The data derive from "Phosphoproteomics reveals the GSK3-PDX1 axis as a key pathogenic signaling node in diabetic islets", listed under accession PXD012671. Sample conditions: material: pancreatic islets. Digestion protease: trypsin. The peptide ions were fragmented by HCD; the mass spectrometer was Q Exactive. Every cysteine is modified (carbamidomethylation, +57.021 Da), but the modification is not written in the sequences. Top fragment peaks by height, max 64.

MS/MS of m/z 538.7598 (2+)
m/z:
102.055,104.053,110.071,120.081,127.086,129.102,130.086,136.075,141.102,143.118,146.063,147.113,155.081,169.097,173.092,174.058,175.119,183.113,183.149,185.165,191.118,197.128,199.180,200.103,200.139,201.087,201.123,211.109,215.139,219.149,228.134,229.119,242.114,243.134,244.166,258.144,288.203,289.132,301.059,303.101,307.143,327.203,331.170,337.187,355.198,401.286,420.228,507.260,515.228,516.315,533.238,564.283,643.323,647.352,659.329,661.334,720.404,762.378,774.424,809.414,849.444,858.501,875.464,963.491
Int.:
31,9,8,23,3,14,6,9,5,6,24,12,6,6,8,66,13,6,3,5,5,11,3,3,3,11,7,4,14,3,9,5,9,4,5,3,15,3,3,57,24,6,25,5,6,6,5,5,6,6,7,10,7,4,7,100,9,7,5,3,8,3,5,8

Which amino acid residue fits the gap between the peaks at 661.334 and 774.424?
A gap of 113.090 fits leucine or isoleucine (L/I), residue mass 113.084.

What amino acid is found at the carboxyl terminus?
Lysine, i.e. K.

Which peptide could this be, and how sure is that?
[+42.0106]-MEIPGSLCK (prob. 0.99)

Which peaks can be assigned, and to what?
147.113 [y1], 307.143 [y2], 420.228 [y3], 507.260 [y4], 564.283 [y5], 661.334 [y6], 331.170 [y6^2], 774.424 [y7], 174.058 [b1], 303.101 [b2], 129.102 [y1-18], 130.086 [y1-17], 289.132 [y2-18], 643.323 [y6-18], 146.063 [a1], 127.086 [internal-PG-28], 155.081 [internal-PG], 183.113 [internal-SL-18], 201.123 [internal-SL], 215.139 [internal-EI-28], 242.114 [internal-PGS], 243.134 [internal-EI], 258.144 [internal-GSL], 355.198 [internal-IPGS], 515.228 [internal-PGSLC], 102.055 [E immonium], 104.053 [M immonium]
Likely co-fragmented peptide: INEGFDLLR, charge 2, m/z 538.79; its peaks: 175.119 [y1], 228.134 [b2], 288.203 [y2], 401.286 [y3], 516.315 [y4], 720.404 [y6], 849.444 [y7], 963.491 [y8]